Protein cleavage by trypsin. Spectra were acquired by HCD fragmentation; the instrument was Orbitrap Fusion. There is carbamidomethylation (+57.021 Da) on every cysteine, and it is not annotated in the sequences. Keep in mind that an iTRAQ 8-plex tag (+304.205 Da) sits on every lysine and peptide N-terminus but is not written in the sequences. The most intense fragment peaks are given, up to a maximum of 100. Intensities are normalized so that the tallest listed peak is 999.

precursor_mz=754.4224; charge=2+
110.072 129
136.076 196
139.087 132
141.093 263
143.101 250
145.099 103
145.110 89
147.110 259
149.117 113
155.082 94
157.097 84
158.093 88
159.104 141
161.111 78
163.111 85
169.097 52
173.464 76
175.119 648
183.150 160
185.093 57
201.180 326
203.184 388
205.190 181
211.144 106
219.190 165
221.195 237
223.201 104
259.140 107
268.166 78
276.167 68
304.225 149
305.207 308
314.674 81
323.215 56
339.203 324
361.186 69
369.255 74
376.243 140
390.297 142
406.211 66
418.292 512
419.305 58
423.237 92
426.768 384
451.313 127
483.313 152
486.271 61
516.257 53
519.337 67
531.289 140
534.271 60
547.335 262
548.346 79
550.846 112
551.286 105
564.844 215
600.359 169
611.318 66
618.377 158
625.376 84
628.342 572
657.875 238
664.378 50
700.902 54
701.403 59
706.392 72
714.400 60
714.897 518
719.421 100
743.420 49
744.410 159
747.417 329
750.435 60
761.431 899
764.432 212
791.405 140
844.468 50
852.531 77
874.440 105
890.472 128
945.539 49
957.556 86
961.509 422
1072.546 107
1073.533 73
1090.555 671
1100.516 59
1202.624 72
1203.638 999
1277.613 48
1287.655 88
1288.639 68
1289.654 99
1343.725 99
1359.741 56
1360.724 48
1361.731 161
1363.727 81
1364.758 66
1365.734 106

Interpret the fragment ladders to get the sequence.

The neutral mass calculated from the precursor m/z 754.4224 and charge 2+ is 1506.830 Da.

y ions: C-terminus first, starting mass water plus a proton (19.018):
y1 175.119: +156.101 = R
y2 276.167: +101.048 = T
y3 423.237: +147.070 = F
y5 664.378: +241.141 = a gap consistent with L/I + Q
y6 761.431: +97.053 = P
y7 890.472: +129.041 = E
y8 961.509: +71.037 = A
y9 1090.555: +129.046 = E
End of the y ladder to MH+: 417.28 = L/I with the terminal +304.21

With a proton (1.007) as the starting point, the b ladder from the N-terminus reads:
b1 418.292: +417.285 = L/I with the terminal +304.21
b2 547.335: +129.043 = E
b3 618.377: +71.042 = A
b4 747.417: +129.040 = E
b5 844.468: +97.051 = P
b6 957.556: +113.088 = L/I

Across the two ladders, b 957.556 to the complement of y 423.237: 128.05 = Q

The peptide that matches is IEAEPIQFTR, with a calculated mass of 1506.835 Da. Telling L from I takes more than these masses.

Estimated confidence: 0.99
Ions assigned: [(158.093, "y1-NH3"), (175.119, "y1"), (259.140, "y2-NH3"), (276.167, "y2"), (339.203, "PIQ internal"), (390.297, "a1"), (406.211, "y3-NH3"), (418.292, "b1"), (423.237, "y3"), (486.271, "PIQF internal"), (534.271, "y4-NH3"), (547.335, "b2"), (600.359, "b3-H2O"), (618.377, "b3"), (664.378, "y5"), (719.421, "a4"), (743.420, "y6-H2O"), (744.410, "y6-NH3"), (747.417, "b4"), (761.431, "y6"), (844.468, "b5"), (890.472, "y7"), (957.556, "b6"), (961.509, "y8"), (1072.546, "y9-H2O"), (1073.533, "y9-NH3"), (1090.555, "y9")]